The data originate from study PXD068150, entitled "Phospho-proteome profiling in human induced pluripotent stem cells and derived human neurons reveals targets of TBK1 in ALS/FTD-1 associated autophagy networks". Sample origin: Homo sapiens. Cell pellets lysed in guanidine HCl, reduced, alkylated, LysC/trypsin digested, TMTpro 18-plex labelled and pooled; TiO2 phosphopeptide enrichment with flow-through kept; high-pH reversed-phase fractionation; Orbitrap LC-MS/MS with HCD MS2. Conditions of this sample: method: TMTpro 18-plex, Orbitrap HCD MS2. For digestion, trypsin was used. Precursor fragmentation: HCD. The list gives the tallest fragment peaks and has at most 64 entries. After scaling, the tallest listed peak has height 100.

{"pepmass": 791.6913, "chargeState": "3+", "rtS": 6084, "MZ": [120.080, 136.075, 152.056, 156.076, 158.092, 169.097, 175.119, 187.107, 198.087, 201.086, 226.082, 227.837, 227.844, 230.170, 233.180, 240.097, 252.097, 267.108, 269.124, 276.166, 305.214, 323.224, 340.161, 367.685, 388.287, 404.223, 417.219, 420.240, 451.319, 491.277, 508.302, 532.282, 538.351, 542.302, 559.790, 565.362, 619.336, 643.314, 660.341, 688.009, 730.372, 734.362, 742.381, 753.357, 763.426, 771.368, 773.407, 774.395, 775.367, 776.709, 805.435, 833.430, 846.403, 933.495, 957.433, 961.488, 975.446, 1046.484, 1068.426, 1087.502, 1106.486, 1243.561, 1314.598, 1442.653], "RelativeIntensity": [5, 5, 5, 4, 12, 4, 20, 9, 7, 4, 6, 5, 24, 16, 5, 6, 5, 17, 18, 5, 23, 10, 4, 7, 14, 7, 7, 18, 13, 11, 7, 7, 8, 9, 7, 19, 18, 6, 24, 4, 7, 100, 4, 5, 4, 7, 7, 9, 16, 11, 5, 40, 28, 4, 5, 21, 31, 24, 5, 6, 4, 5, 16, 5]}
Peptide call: [+304.2071]-DAQDVQAS[+79.9663]QAEADQQQTR (confidence 0.99)
Elemental formula: C85[13C]7H151N28[15N]2O41P | Error: -1.9 ppm | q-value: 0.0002 | Taxon: Homo sapiens | Stretches of unproven order: A7-Q9
Fragment ions: 158.092 [y1-NH3]; 175.119 [y1]; 201.086 [int AE]; 276.166 [y2]; 305.214 [cleaved tag]; 404.223 [y3]; 420.240 [b1]; 491.277 [b2]; 532.282 [y4]; 619.336 [b3]; 643.314 [y5-NH3]; 660.341 [y5]; 734.362 [b4]; 771.368 [y14-H3PO4 2+]; 775.367 [y6]; 805.435 [a5]; 833.430 [b5]; 846.403 [y7]; 933.495 [a6]; 957.433 [y8-H2O]; 961.488 [b6]; 975.446 [y8]; 1046.484 [y9]; 1243.561 [y11-H3PO4]; 1314.598 [y12-H3PO4]; 1442.653 [y13-H3PO4]